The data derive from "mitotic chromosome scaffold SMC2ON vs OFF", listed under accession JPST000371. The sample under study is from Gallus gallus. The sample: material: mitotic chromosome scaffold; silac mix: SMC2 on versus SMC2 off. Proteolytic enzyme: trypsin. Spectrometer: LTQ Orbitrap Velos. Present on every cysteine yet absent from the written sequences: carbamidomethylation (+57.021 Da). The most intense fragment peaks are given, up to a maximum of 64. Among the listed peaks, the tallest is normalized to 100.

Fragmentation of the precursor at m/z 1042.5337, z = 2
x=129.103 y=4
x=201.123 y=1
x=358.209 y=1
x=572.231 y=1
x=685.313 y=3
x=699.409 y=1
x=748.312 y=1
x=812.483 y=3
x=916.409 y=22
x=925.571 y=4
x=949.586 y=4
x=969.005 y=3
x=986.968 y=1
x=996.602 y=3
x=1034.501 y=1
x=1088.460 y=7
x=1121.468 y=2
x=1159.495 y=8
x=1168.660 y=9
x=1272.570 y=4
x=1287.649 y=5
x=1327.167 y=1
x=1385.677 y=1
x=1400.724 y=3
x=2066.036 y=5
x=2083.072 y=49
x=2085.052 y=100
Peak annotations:
748.312: y7
916.409: y9 +PA
1088.460: y11 +GD
1159.495: y12 +A
1272.570: y13 +L
1385.677: y14 +L
699.409: b6
812.483: b7 +L
925.571: b8 +L
996.602: b9 +A
1168.660: b11 +GD
969.005: b19++
Assignment: KKLEEALLAGDPAGSRGQDE (fairly confident, 90%)
PTMs: none | Explained intensity: 27% | Bonds covered: 7 of 19 | Species: Gallus gallus | Observed mass: 2083.053 Da